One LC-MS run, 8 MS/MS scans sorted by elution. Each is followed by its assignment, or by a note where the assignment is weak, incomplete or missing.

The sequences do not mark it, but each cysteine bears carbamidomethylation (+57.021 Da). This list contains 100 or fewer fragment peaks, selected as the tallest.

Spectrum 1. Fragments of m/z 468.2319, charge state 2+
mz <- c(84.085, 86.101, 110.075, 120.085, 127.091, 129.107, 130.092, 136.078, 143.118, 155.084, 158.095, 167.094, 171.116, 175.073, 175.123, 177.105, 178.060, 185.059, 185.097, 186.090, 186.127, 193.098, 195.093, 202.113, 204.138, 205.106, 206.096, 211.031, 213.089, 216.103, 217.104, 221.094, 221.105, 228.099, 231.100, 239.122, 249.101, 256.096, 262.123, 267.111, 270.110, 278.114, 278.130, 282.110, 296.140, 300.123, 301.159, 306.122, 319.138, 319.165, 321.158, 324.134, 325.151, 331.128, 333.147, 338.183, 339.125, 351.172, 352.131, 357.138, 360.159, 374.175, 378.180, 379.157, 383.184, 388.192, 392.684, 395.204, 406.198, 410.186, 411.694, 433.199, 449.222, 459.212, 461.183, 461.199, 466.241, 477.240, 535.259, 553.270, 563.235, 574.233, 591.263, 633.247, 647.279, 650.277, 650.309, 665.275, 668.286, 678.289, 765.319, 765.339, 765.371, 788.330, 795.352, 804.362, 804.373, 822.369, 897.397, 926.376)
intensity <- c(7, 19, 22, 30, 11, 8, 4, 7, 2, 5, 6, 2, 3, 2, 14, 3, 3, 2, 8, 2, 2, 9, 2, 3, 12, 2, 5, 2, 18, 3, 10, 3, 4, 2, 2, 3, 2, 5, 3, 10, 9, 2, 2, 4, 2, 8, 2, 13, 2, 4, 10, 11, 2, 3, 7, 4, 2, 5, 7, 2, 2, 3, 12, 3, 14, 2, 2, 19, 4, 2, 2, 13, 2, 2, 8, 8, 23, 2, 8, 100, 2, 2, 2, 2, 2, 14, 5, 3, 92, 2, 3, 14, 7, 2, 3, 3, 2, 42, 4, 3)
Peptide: LGPDSAGYR (99%)
Order taken from the database: P3-D4, Y8-R9
Assigned peaks:
y2 338.183
y3 395.204
y4 466.241
y5 553.270
y7 765.339
y7²⁺ 383.184
y8 822.369
y8²⁺ 411.694
y1-NH3 158.095
y2-NH3 321.158
y3-NH3 378.180
y4-NH3 449.222
y5-H2O 535.259
y6-H2O 650.277
y7-H2O²⁺ 374.175
y8-H2O 804.362
a2 143.118
internal-GPD 270.110
internal-DSAG 331.128
internal-GPDS 357.138
imm(Y) 136.078

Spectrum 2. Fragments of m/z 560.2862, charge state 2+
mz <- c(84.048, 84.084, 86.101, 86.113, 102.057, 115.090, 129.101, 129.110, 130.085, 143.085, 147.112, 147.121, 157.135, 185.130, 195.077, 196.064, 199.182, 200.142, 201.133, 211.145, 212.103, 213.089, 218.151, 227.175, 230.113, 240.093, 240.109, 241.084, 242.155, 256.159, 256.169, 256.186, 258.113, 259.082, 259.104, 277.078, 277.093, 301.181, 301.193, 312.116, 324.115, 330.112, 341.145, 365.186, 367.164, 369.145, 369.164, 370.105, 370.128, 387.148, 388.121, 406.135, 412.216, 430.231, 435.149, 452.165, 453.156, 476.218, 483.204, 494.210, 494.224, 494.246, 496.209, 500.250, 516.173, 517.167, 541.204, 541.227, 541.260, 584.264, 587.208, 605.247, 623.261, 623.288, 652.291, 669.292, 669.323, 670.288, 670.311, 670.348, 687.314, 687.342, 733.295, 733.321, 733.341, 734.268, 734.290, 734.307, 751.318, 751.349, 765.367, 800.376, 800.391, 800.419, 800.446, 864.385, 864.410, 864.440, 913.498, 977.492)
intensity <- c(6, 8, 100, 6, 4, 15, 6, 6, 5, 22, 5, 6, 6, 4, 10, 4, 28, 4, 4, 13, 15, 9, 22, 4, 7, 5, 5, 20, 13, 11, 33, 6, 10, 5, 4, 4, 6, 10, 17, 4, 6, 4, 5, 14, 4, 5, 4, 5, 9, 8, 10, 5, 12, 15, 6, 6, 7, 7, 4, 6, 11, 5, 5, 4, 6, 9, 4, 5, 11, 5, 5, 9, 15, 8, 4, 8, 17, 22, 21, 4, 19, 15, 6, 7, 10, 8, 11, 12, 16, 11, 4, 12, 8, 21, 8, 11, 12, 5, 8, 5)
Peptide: AALIQEEM(ox)AK (99%)
Order taken from the database: none
Assigned peaks:
y1 147.112
y2 218.151
y3 365.186
y4 494.224
y5 623.261
y6 751.318
y7 864.410
y8 977.492
b3 256.169
y1-H2O 129.101
y1-NH3 130.085
y4-CH4SO 430.231
y4-H2O 476.218
y6-H2O 733.321
y6-NH3 734.307
y6-H2O²⁺ 367.164
y8-CH4SO 913.498

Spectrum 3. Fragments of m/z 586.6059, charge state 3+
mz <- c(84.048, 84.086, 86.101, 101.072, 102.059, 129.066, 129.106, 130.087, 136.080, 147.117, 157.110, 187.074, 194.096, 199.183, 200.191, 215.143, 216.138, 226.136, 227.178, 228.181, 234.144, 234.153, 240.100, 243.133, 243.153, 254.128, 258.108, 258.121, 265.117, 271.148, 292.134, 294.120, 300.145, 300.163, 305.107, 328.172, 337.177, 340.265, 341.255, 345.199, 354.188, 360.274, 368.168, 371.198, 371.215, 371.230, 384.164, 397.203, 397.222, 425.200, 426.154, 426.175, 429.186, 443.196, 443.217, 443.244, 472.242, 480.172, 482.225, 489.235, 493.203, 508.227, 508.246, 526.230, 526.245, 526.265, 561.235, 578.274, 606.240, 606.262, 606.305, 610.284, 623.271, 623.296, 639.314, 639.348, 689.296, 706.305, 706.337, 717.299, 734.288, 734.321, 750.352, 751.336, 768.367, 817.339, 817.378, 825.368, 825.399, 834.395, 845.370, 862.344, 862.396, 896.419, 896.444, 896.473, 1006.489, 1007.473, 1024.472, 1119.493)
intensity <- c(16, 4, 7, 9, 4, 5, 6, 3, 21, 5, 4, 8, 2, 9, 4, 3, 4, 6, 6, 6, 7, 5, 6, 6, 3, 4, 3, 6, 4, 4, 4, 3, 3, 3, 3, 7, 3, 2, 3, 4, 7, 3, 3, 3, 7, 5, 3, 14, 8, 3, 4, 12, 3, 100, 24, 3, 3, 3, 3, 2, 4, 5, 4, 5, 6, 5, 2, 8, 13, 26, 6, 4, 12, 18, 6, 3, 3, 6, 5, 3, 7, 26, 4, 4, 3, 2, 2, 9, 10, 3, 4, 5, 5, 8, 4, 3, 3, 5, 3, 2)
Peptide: RNGDYQQAGEIEYSK (99%)
Species: Helicobacter pylori
Order taken from the database: R1-N2, S14-K15
Assigned peaks:
y2 234.144
y3 397.203
y4 526.245
y6 768.367
y7 825.399
y8 896.444
b2 271.148
b2²⁺ 136.080
b3 328.172
b4 443.196
b5 606.262
b6 734.321
b7 862.396
b10 1119.493
y1-NH3 130.087
y2-H2O 216.138
y4-H2O 508.246
y6-H2O 750.352
y6-NH3 751.336
y9-H2O 1006.489
y9-NH3 1007.473
b2-NH3 254.128
b4-NH3 426.175
b6-NH3 717.299
b7-NH3 845.370
a2 243.153
internal-AG 129.066
internal-EI 243.133
internal-AGE 258.108
imm(Q) 101.072

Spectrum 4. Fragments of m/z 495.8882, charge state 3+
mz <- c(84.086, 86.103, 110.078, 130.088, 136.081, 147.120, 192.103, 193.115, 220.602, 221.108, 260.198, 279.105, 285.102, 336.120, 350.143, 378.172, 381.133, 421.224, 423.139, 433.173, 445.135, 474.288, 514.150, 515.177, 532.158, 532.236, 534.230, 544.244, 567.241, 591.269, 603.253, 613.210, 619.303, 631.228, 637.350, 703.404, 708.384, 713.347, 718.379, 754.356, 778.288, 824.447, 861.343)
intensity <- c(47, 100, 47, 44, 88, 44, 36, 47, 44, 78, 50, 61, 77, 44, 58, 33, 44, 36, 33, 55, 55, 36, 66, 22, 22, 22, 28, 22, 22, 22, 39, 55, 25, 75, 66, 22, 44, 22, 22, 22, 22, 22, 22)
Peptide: M(ox)HCSVM(ox)AYDVIK (99%)
Order taken from the database: M1-H2, D9-V10, I11-K12
Assigned peaks:
y2 260.198
y4 474.288
y5 637.350
y6 708.384
b2 285.102
b3 445.135
b4 532.158
b5 631.228
y1-NH3 130.088
b3-CH4SO 381.133
b4-H2O 514.150
b5-H2O 613.210

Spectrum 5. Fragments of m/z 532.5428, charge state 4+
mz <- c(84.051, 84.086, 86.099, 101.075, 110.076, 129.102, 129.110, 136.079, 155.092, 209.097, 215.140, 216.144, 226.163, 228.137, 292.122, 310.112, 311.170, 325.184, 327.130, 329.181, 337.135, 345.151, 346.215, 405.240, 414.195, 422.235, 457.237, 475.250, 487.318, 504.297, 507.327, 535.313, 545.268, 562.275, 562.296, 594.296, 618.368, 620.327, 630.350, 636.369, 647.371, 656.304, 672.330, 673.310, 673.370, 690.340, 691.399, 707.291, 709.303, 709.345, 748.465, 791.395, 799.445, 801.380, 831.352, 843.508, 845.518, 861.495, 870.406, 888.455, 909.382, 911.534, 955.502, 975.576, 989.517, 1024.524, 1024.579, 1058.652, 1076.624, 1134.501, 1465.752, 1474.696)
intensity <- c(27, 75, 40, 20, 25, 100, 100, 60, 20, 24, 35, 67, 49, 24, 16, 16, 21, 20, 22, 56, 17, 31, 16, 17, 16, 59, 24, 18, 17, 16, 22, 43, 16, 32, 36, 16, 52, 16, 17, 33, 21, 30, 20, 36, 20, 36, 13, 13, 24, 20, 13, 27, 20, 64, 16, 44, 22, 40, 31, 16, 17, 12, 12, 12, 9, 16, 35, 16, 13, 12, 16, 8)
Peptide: SKPKPPINLTYPTQSEQAK (90%)
Order taken from the database: S1-I7, N8-Y11, A18-K19
Assigned peaks:
y3 346.215
y4 475.250
y5 562.275
y6 690.340
y7 791.395
y8 888.455
b7 748.465
b17²⁺ 955.502
y1-H2O 129.102
y3-NH3 329.181
y4-H2O 457.237
y6-H2O 672.330
y6-NH3 673.310
b6-NH3 618.368
b10-H2O 1058.652
internal-PIN 325.184
internal-PTQS 414.195
internal-PPINLT 636.369
imm(L/I) 86.099
imm(Y) 136.079

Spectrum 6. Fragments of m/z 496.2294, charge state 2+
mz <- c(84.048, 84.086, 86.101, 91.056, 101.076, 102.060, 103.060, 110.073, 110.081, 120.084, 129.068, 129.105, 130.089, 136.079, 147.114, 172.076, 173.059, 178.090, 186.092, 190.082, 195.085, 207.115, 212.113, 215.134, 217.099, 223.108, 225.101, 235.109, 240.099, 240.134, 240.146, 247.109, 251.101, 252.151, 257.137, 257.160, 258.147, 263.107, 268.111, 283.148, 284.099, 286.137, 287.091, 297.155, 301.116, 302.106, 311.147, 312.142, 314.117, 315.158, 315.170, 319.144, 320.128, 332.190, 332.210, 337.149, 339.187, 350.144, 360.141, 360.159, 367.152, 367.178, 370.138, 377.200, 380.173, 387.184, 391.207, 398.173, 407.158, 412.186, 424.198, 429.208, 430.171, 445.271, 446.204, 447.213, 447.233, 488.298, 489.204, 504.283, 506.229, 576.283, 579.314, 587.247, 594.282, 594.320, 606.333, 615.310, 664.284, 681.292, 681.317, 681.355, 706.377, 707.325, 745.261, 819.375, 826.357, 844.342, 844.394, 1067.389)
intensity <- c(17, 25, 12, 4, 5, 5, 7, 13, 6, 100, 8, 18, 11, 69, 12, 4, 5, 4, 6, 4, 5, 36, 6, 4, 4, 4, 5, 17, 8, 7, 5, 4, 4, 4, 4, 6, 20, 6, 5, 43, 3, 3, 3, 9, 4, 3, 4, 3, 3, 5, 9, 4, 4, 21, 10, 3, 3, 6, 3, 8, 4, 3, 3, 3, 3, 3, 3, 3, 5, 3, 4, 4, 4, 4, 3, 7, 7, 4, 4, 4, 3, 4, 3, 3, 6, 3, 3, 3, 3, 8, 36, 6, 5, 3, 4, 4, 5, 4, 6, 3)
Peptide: FYSFDGQK (99%)
Species: Helicobacter pylori
Order taken from the database: G6-Q7
Assigned peaks:
y1 147.114
y3 332.190
y4 447.213
y5 594.282
y6 681.317
y7 844.394
b3 398.173
y2-H2O 257.160
y2-NH3 258.147
y3-NH3 315.170
y4-H2O 429.208
y5-H2O 576.283
y6-NH3 664.284
y7-H2O 826.357
a2 283.148

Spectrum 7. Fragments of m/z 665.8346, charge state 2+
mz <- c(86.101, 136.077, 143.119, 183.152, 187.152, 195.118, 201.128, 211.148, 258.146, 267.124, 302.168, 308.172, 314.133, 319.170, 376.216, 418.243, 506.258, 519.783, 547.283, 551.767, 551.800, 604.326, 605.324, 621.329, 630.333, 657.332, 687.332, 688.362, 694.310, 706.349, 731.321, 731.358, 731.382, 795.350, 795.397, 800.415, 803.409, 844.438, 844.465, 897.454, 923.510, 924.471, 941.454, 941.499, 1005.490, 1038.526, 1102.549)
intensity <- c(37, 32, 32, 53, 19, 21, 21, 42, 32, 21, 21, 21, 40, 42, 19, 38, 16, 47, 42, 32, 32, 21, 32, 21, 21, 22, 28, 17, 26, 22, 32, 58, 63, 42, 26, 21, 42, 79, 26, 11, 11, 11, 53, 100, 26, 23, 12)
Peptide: LDPPITM(ox)EVSGR (45%); else LDPPLTM(ox)EVSGR (45%)
Leucine and isoleucine cannot be told apart here.
Assigned peaks (first sequence):
y3 319.170
y4 418.243
y5 547.283
y6 694.310
y7 795.350
y9 1005.490
y10 1102.549
y10²⁺ 551.767
y7-CH4SO 731.358
y9-CH4SO 941.499
prec-NH3²⁺ 657.332

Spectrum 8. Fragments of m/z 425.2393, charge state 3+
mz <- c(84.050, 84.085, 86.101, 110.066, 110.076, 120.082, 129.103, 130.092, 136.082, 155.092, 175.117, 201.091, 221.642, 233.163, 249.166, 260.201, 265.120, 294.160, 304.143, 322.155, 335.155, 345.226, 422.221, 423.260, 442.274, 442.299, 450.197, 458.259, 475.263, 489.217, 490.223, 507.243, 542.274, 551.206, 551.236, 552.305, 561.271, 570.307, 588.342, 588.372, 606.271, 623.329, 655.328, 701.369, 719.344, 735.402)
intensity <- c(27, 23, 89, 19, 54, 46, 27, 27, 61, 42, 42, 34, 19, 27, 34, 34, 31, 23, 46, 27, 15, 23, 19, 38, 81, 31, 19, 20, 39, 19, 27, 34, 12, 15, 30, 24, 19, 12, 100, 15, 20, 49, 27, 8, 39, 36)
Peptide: KM(ox)GSEGLIPGLR (90%)
Species: Helicobacter pylori
Order taken from the database: K1-L7, G10-L11
Assigned peaks:
y1 175.117
y3 345.226
y4 442.274
y4²⁺ 221.642
b7 719.344

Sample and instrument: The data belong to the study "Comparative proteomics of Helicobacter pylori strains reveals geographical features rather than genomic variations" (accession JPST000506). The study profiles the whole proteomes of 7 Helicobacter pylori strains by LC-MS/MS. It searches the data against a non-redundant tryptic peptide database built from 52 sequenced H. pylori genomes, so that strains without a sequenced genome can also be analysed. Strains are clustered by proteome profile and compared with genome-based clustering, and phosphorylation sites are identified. Experimental condition: organism: Helicobacter pylori. The proteins were cleaved with trypsin.